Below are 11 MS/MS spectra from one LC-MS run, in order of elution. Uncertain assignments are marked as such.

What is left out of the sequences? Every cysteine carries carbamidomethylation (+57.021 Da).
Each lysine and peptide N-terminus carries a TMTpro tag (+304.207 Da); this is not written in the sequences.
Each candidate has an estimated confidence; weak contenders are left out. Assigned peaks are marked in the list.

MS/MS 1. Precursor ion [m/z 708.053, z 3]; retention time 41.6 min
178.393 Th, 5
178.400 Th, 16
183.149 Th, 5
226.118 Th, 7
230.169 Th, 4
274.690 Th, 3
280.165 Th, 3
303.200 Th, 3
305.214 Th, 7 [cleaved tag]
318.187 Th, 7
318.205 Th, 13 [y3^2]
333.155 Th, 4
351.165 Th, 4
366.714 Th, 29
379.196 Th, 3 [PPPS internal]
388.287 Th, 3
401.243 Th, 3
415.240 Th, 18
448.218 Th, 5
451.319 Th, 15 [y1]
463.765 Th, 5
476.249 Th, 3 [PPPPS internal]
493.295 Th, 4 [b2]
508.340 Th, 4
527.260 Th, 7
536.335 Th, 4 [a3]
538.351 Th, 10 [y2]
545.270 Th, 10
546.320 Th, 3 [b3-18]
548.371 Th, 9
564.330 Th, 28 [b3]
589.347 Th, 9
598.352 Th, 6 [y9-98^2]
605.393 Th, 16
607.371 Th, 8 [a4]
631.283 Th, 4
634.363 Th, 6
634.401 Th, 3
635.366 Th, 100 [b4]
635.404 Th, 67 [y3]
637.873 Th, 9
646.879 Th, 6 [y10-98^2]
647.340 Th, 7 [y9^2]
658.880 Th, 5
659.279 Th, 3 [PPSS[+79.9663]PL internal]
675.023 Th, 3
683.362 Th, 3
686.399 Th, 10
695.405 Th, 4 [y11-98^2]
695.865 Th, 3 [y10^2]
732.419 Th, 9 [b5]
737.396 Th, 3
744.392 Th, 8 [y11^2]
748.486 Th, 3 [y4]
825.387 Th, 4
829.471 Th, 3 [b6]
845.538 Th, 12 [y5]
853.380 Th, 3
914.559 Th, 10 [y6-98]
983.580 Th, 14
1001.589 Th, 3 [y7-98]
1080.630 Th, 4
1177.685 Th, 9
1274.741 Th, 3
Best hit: STAAPPPPSS[+79.9663]PLPSK
How sure: 95%
Other contenders: STAAPPPPS[+79.9663]SPLPSK - 5%
Mods: phosphorylation on S10 | Monoisotopic mass: 2121.1368 Da | Share of listed intensity explained: 57% | Organism: Homo sapiens | Residues whose order the peaks leave open: S1-T2, P7-S10

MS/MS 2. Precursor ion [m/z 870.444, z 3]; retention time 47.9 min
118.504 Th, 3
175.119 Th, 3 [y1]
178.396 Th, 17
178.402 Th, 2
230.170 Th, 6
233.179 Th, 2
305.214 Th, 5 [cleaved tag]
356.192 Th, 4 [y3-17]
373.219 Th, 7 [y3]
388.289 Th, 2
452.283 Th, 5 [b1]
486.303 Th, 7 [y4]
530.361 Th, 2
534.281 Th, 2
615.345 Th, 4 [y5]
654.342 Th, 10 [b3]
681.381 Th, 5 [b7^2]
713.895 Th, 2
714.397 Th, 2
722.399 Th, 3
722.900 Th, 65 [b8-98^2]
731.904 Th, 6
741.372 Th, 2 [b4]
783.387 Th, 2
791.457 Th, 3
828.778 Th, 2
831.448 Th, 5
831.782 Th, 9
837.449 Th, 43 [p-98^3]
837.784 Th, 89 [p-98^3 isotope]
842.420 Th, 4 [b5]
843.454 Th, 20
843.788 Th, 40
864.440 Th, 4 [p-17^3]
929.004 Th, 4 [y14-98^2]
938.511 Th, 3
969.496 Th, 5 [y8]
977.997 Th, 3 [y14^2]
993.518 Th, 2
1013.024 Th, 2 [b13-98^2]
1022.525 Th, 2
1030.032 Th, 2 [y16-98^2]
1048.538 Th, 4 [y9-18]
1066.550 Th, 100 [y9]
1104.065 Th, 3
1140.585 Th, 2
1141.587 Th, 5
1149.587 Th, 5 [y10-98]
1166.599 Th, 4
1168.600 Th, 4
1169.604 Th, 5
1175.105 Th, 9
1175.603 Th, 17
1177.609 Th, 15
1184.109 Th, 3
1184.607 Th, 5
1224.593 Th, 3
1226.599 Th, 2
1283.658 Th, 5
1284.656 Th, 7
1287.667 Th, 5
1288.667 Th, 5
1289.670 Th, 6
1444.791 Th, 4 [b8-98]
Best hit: FSDSTSKT[+79.9663]PPQEELPTR with an M+1 precursor
How sure: 99%
Mods: phosphorylation on T8 | Monoisotopic mass: 2607.3079 Da | Share of listed intensity explained: 61% | Organism: Homo sapiens | Residues whose order the peaks leave open: S2-D3, S6-K7, P10-E12, P15-T16

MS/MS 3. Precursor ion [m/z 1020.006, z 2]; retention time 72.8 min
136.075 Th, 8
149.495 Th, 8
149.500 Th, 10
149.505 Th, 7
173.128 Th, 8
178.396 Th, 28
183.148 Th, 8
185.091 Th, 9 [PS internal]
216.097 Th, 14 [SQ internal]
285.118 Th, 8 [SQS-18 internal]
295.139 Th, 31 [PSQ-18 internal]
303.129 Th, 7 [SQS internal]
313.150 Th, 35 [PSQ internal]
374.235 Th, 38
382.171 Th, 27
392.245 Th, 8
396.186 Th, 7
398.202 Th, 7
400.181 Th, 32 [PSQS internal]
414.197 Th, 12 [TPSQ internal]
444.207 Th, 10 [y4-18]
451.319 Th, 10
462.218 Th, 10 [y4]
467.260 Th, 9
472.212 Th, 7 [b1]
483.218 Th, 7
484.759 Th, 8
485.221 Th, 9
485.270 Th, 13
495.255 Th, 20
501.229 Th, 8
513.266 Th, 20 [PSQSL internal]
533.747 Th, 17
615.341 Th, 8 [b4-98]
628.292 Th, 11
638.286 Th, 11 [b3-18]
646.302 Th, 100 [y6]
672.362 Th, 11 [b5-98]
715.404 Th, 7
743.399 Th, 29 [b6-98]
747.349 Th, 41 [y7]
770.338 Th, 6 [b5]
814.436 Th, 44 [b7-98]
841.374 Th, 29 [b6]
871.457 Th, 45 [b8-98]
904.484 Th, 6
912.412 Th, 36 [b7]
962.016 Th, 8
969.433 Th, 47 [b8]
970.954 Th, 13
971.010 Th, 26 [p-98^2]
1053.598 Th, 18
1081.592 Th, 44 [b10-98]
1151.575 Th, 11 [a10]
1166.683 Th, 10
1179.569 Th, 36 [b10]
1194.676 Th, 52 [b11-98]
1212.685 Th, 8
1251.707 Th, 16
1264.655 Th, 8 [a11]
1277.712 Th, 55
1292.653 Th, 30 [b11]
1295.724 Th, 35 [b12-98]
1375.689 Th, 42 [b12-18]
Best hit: S[+79.9663]PSGGAAGPLLTPSQSLD
How sure: 95%
Mods: phosphorylation on S1 | Monoisotopic mass: 2037.9945 Da | Share of listed intensity explained: 68% | Organism: Homo sapiens | Residues whose order the peaks leave open: P2-G5, P9-L10, P13-S14, Q15-D18

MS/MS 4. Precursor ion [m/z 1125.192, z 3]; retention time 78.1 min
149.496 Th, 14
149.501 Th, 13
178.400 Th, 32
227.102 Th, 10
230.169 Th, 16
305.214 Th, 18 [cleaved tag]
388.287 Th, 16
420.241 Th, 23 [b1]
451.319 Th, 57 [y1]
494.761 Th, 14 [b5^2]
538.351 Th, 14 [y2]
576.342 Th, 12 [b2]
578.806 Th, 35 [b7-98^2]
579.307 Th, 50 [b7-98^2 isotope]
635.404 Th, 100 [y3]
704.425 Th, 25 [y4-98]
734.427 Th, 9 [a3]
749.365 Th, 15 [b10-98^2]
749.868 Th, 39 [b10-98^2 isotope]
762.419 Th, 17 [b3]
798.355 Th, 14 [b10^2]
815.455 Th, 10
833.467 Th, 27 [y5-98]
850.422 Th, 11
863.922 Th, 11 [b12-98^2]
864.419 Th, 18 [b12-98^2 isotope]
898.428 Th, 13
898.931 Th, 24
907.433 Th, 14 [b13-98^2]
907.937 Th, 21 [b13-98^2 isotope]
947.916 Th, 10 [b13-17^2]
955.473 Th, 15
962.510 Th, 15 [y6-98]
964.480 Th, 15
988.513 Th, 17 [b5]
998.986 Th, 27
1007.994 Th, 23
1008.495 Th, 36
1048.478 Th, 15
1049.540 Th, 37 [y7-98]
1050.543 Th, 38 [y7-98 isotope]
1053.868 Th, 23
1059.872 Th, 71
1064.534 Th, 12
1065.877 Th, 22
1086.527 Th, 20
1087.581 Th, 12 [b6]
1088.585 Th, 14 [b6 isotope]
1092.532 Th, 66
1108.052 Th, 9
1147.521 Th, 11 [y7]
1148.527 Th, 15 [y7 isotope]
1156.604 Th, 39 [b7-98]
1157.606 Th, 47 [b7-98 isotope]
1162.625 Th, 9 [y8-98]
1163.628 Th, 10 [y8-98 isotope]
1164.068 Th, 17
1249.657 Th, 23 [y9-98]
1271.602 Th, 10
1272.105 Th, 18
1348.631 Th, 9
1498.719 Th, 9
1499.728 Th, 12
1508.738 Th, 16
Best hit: DRWPEVS[+79.9663]PEDTQSLSLSEES[+79.9663]PSK with an M+2 precursor
How sure: 90%
Other contenders: DRWPEVS[+79.9663]PEDTQ[+0.9840]SLSLSEES[+79.9663]PSK with an M+1 precursor - 5%
Mods: phosphorylation on S7 and phosphorylation on S20 | Monoisotopic mass: 3370.5504 Da | Share of listed intensity explained: 58% | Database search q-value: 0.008 | Organism: Homo sapiens | Residues whose order the peaks leave open: P4-E5, S7-D10, T11-L16, S17-S20

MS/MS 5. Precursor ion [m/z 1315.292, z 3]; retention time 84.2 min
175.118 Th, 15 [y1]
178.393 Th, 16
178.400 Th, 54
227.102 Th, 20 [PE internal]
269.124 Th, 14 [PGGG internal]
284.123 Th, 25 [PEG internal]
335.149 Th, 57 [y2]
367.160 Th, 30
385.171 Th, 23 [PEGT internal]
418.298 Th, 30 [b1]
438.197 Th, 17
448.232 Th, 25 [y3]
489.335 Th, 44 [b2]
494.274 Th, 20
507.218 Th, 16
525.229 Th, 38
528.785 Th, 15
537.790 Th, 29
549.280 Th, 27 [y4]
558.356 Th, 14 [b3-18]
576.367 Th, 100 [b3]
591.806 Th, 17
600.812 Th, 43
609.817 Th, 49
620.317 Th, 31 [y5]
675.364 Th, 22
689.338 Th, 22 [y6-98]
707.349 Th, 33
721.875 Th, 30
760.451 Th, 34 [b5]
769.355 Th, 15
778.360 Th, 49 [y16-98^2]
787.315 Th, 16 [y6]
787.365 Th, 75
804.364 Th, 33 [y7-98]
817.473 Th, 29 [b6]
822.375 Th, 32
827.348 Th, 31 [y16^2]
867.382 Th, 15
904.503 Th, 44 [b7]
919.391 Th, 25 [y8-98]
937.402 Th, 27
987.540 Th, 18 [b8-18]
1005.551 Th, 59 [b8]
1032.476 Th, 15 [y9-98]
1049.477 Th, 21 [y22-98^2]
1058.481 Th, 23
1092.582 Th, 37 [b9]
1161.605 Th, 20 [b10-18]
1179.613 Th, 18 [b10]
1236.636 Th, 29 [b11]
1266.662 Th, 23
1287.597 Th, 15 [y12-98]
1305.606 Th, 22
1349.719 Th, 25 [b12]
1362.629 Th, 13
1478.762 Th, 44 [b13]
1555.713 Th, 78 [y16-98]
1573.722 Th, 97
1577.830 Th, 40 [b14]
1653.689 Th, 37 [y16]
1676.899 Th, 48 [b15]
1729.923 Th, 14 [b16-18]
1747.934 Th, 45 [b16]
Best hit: LASPSGSTSSGLEVVAPEGTSAPGGGPGTLDDS[+79.9663]ATICR with an M+1 precursor
How sure: 70%
Other contenders: LASPSGSTSSGLEVVAPEGTS[+79.9663]APGGGPGTLDDSATICR with an M+1 precursor - 15%; LASPSGSTSSGLEVVAPEGT[+79.9663]SAPGGGPGTLDDSATICR with an M+1 precursor - 5%
Organism: Homo sapiens

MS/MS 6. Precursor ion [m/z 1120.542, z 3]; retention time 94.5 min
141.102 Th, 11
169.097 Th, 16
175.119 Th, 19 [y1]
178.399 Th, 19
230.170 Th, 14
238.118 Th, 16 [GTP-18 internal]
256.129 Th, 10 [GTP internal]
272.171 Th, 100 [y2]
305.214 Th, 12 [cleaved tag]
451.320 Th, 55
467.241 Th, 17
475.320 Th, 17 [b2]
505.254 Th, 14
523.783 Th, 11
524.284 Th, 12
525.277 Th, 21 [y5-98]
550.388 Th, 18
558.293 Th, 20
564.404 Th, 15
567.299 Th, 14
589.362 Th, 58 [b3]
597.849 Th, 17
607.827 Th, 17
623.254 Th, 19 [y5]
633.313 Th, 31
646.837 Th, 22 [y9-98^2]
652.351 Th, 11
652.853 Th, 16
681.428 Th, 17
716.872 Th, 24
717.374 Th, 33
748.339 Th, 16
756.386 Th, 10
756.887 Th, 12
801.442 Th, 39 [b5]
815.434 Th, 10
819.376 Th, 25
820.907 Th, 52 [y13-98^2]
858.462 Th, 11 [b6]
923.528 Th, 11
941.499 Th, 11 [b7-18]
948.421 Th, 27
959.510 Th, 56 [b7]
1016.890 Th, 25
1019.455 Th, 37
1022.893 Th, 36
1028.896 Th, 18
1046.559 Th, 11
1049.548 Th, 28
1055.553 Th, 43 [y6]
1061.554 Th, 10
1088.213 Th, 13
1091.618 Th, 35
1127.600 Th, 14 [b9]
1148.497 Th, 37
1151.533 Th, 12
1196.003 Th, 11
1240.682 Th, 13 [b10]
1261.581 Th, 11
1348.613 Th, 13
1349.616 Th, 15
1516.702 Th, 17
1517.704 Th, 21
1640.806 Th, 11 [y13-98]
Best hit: GLNPDGTPALS[+79.9663]TLGGFSPAS[+79.9663]KPSS[+79.9663]PR
How sure: 45%
Other contenders: GLNPDGTPALST[+79.9663]LGGFSPAS[+79.9663]KPSS[+79.9663]PR - 20%; GLNPDGTPALS[+79.9663]TLGGFS[+79.9663]PASKPSS[+79.9663]PR - 10%; GLNPDGTPALST[+79.9663]LGGFS[+79.9663]PASKPSS[+79.9663]PR - 5%; anything else - 20%
Organism: Homo sapiens

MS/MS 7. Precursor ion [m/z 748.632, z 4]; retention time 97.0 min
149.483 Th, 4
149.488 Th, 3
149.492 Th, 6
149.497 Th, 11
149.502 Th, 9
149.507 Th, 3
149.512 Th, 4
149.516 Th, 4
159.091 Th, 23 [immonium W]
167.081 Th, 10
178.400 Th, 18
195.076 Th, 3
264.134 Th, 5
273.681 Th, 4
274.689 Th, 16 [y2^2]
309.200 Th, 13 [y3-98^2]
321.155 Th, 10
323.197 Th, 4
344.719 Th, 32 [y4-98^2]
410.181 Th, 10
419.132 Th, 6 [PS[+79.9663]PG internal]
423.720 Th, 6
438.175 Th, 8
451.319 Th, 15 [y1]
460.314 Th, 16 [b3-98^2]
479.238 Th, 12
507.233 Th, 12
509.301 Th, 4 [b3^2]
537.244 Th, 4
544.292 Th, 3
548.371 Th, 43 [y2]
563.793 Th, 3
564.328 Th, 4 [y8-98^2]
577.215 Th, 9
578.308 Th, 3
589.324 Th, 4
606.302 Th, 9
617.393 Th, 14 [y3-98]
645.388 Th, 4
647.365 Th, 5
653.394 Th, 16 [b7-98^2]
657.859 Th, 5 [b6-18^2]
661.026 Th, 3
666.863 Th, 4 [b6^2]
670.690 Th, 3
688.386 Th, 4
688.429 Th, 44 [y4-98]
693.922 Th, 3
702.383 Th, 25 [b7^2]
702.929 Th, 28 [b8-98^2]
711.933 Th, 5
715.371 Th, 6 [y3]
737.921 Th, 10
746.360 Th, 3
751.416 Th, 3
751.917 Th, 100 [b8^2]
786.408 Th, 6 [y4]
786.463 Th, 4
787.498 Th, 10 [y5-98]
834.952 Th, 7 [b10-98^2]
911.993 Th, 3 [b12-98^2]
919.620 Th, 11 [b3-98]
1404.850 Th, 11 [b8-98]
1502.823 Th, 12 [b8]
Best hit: LKS[+79.9663]PSMAVPS[+79.9663]PGWVAS[+79.9663]PK
How sure: 95%
Mods: phosphorylation on S3, phosphorylation on S10 and phosphorylation on S16 | Monoisotopic mass: 2990.4965 Da | Share of listed intensity explained: 67% | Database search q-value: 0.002 | Organism: Homo sapiens | Residues whose order the peaks leave open: L1-S3, P4-M6, P9-V14

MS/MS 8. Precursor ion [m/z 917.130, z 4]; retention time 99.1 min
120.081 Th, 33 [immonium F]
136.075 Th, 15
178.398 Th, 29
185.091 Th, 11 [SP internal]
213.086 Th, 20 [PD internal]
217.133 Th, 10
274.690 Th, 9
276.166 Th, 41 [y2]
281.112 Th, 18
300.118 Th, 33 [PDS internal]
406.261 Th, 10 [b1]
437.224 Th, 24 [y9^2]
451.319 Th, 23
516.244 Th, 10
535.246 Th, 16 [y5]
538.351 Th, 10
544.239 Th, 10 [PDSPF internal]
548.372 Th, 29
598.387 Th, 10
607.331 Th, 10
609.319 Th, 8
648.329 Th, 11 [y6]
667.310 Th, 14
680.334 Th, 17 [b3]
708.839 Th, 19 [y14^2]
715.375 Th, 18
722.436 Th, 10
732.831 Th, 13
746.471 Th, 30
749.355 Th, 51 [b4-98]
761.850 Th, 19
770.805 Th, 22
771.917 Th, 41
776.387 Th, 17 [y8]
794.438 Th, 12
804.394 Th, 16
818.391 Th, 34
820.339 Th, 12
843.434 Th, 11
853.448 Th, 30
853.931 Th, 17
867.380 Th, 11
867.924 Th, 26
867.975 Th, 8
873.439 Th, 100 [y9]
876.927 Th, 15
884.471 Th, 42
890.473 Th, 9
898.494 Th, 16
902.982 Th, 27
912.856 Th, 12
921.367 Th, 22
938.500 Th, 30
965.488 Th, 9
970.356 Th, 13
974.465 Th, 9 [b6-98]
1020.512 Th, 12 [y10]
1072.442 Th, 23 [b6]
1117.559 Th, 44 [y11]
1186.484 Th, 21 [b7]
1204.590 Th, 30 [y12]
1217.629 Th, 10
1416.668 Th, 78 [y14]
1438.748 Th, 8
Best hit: TCNS[+79.9663]PQNS[+79.9663]TDS[+79.9663]VSDIVPDSPFPGALGSDTR
How sure: 30%
Other contenders: TCNS[+79.9663]PQNS[+79.9663]TDSVS[+79.9663]DIVPDSPFPGALGSDTR - 20%; TCNS[+79.9663]PQNSTDS[+79.9663]VS[+79.9663]DIVPDSPFPGALGSDTR - 20%; TCNS[+79.9663]PQNST[+79.9663]DS[+79.9663]VSDIVPDSPFPGALGSDTR - 10%; anything else - 20%

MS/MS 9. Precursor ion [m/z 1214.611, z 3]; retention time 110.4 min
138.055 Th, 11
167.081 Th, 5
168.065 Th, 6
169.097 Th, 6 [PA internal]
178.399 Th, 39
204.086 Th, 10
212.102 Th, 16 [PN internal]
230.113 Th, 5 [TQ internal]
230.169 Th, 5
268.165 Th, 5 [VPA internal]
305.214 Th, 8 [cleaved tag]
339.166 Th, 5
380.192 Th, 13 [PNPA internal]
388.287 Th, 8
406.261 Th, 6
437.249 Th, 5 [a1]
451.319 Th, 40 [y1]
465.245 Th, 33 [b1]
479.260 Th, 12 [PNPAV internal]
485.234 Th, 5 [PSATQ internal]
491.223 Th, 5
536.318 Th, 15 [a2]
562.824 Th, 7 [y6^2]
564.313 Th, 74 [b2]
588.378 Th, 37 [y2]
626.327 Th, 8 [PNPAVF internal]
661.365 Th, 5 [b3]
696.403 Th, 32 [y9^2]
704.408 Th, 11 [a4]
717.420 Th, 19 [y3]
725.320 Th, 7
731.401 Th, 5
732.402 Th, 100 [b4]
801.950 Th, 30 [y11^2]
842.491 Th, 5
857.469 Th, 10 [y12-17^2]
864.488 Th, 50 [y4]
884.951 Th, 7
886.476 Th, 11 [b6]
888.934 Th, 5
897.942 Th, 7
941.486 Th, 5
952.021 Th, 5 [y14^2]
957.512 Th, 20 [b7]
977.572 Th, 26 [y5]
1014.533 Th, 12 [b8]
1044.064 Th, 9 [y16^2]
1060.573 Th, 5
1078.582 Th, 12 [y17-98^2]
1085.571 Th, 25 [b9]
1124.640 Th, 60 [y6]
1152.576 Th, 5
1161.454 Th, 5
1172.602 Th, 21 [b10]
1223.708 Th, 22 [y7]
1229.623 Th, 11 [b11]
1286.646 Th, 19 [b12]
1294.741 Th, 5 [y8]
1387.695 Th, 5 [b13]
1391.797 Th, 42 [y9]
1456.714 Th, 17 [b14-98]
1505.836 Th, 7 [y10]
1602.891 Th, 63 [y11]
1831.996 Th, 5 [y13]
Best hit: CVPAPGAGASGGTS[+79.9663]PSATQPNPAVFIFEHK with an M+1 precursor
How sure: 95%
Mods: phosphorylation on S14 | Monoisotopic mass: 3639.8042 Da | Share of listed intensity explained: 86% | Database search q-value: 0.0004 | Organism: Homo sapiens | Residues whose order the peaks leave open: P5-G6, P15-S16, T18-Q19

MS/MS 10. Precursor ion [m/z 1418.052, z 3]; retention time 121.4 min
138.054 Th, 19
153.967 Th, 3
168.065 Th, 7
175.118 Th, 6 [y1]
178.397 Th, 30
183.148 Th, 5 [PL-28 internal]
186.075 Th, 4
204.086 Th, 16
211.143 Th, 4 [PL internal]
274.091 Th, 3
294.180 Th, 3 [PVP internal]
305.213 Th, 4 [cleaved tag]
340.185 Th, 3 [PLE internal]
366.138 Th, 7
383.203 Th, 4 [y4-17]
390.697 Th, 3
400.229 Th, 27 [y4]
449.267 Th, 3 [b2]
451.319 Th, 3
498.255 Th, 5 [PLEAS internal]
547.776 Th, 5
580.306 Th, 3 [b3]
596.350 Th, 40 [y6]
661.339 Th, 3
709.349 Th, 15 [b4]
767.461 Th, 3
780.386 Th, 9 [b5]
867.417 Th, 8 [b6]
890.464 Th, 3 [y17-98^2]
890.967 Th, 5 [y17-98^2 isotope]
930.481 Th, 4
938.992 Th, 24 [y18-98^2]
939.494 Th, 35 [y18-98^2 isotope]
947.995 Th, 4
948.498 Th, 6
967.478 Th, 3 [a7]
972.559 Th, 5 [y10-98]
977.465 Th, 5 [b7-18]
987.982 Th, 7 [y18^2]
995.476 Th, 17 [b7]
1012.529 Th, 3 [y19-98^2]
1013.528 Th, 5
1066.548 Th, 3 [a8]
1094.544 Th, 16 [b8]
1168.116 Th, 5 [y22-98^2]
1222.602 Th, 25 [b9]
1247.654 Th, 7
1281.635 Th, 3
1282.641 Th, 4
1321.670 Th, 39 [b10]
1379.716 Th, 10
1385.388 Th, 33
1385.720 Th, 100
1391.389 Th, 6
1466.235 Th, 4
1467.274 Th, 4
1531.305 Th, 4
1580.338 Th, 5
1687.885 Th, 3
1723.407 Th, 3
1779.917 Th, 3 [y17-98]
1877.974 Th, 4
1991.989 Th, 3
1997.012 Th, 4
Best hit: GSMEASQVQVPLEASPITFPPPCAPERPPIS[+79.9663]PVPGAR with an M+1 precursor
How sure: 90%
Mods: phosphorylation on S31 | Monoisotopic mass: 4250.1230 Da | Share of listed intensity explained: 51% | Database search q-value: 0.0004 | Residues whose order the peaks leave open: G1-S2, P11-F19, P20-S31, P32-V33, P34-A36

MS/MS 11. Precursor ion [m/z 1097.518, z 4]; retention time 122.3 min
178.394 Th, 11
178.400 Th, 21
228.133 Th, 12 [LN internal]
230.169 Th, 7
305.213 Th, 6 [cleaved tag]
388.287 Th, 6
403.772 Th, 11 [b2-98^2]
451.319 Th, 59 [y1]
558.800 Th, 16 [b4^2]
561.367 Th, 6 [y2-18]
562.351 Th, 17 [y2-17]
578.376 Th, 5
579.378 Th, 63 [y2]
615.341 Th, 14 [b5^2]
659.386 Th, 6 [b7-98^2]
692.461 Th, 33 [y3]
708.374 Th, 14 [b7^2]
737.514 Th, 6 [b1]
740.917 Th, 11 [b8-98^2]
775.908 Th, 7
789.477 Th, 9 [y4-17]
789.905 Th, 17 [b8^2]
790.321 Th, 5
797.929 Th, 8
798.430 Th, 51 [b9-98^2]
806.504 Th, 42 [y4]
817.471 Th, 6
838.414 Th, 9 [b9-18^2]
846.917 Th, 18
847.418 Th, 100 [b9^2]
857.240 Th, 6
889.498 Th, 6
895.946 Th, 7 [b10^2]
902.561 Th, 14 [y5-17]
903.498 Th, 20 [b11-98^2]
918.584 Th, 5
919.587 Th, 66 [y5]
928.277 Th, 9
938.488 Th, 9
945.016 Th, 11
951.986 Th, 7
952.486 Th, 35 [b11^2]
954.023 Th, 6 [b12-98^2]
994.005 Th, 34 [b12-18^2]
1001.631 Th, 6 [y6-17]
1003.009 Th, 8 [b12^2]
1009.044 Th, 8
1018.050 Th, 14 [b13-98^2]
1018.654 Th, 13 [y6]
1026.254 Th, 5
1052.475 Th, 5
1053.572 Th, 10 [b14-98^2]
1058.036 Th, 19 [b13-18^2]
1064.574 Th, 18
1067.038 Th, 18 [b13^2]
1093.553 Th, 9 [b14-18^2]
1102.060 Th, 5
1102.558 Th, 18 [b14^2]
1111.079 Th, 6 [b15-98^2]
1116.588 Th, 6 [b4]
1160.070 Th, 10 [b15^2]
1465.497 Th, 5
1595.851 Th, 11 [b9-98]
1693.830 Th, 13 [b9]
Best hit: KS[+79.9663]PDLGEYDPLTQADS[+79.9663]DES[+79.9663]EDDLVLNLQK
How sure: 99%
Mods: phosphorylation on S2, phosphorylation on S16 and phosphorylation on S19 | Monoisotopic mass: 4386.0304 Da | Share of listed intensity explained: 81% | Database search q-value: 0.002 | Organism: Homo sapiens | Residues whose order the peaks leave open: S2-D4, G6-E7, S16-L23

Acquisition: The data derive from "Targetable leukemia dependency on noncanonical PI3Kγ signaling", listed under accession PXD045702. Organism: Homo sapiens. The sample: extract: phosphopeptide enrichment (Fe-NTA). Proteins were subjected to digestion with trypsin. Run on Orbitrap Fusion Lumos, fragmented with HCD.